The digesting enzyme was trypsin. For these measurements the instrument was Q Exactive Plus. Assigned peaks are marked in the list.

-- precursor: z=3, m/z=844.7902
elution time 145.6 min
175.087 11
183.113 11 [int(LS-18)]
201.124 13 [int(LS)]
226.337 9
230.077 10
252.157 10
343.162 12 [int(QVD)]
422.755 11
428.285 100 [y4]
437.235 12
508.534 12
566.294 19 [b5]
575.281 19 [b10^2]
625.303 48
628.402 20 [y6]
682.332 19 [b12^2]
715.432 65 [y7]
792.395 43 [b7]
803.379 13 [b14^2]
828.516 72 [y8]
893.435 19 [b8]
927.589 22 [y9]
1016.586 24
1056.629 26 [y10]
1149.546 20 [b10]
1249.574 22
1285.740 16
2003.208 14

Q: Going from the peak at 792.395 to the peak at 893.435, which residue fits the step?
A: Observed difference: 101.040. Matching residue: threonine (T). Residue mass: 101.048.

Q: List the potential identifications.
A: ILSHDPETQQVDIEVLSSLPALK (prob. 0.99)

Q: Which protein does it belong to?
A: Coilin (Coil, Q5SU73), residues 497 to 519.

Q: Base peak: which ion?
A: At m/z 428.285: y4, corresponding to the last 4 residues (PALK), charge 1+.